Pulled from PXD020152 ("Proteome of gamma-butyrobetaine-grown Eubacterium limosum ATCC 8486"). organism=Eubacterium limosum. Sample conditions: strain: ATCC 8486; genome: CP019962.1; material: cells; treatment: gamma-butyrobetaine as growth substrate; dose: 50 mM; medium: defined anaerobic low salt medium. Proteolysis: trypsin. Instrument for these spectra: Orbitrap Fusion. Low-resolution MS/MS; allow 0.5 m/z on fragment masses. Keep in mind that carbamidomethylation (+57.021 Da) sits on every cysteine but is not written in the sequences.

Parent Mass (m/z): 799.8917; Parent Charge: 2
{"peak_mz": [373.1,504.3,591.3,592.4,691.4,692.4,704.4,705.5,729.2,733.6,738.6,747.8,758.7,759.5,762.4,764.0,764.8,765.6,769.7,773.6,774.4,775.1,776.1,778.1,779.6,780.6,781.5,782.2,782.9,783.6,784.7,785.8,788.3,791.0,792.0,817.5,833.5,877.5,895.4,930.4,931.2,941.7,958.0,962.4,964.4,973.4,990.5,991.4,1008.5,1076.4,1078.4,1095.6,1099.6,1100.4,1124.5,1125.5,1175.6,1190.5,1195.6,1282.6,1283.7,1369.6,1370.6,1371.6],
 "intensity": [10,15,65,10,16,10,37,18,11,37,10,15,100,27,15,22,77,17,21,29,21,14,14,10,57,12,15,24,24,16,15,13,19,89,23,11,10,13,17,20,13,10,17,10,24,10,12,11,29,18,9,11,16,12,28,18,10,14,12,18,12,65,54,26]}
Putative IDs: {"TQSSACFILSIEDK": 0.99}
Calculated mass: 1597.7658 Da; Error: +1.9 ppm; Explained intensity: 42%; Backbone bonds with an ion: 9 of 13; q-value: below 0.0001; Measured neutral mass: 1597.769 Da
Peak assignments: 373.1 -> y3-H2O | 504.3 -> y4 | 591.3 -> y5 | 592.4 -> y5 13C | 704.4 -> y6 | 705.5 -> y6 13C | 782.2 -> b7 | 791.0 -> precursor-H2O(2+) | 817.5 -> y7 | 877.5 -> b8-H2O | 895.4 -> b8 | 964.4 -> y8 | 990.5 -> b9-H2O | 1008.5 -> b9 | 1078.4 -> b10-NH3 | 1095.6 -> b10 | 1124.5 -> y9 | 1125.5 -> y9 13C | 1190.5 -> b11-H2O | 1195.6 -> y10 | 1282.6 -> y11 | 1283.7 -> y11 13C | 1369.6 -> y12 | 1370.6 -> y12 13C